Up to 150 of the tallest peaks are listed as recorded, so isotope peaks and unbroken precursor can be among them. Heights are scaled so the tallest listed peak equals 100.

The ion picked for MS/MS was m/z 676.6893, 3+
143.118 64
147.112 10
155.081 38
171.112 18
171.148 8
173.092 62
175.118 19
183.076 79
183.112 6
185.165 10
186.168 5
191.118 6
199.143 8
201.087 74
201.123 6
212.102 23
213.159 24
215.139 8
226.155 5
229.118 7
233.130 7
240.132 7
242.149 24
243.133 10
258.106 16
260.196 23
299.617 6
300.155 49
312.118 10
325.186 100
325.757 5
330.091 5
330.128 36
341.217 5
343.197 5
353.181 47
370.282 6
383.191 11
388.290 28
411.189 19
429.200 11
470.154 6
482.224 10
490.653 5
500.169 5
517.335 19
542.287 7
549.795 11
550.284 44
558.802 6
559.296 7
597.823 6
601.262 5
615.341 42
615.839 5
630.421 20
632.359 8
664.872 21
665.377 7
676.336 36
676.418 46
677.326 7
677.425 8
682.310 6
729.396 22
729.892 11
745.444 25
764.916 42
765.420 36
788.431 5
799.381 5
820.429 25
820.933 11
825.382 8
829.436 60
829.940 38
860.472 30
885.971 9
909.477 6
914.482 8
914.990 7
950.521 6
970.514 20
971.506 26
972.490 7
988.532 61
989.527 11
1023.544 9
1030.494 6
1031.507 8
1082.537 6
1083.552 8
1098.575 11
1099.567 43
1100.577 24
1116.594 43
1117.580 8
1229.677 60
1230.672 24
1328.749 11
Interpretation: EAGLEAEVLQQDDIEKLK
Estimated probability: 99%
Modified residues: none
Intensity explained: 75%
Bond coverage: 16 of 17
From protein: Leucyl aminopeptidase LAP (TGGT1_290670, S7UP88)
Species: Toxoplasma gondii
Observed mass: 2027.046 Da
Order not shown by the fragments: E1-A2
Explained peaks:
- internal GL-CO, 143.118
- y1, 147.112
- internal GL, 171.112
- a2, 173.092
- b2-H2O, 183.076
- internal VL-CO, 185.165
- b2, 201.087
- internal EV-CO, 201.123
- internal VL, 213.159
- internal LE-CO, 215.139
- internal EV, 229.118
- internal LQ, 242.149
- internal LE, 243.133
- b3, 258.106
- y2, 260.196
- internal GLE, 300.155
- internal EAE-H2O, 312.118
- internal EAE, 330.128
- internal VLQ, 341.217
- b4-H2O, 353.181
- y3-H2O, 370.282
- y3, 388.290
- internal EAEV, 429.200
- b5-H2O, 482.224
- y4, 517.335
- y9-H2O²⁺, 549.795
- y9-NH3²⁺, 550.284
- y9²⁺, 558.802
- y10²⁺, 615.341
- y10²⁺ 13C, 615.839
- y5, 630.421
- y11²⁺, 664.872
- y11²⁺ 13C, 665.377
- b7-H2O, 682.310
- y12²⁺, 729.396
- y12²⁺ 13C, 729.892
- y6, 745.444
- y13²⁺, 764.916
- y13²⁺ 13C, 765.420
- b8, 799.381
- y14-H2O²⁺, 820.429
- y14-H2O²⁺ 13C, 820.933
- y14²⁺, 829.436
- y14²⁺ 13C, 829.940
- y7, 860.472
- y15²⁺, 885.971
- y16²⁺, 914.482
- y16²⁺ 13C, 914.990
- y8-H2O, 970.514
- y8-NH3, 971.506
- y8, 988.532
- y8 13C, 989.527
- y9-H2O, 1098.575
- y9-NH3, 1099.567
- y9-NH3 13C, 1100.577
- y9, 1116.594
- y10, 1229.677
- y10 13C, 1230.672
- y11, 1328.749

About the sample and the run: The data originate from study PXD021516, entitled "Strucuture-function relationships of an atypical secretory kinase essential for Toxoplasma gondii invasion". Origin (species): Toxoplasma gondii GT1. Enzymatic digestion was performed using trypsin. The instrument was Q Exactive Plus.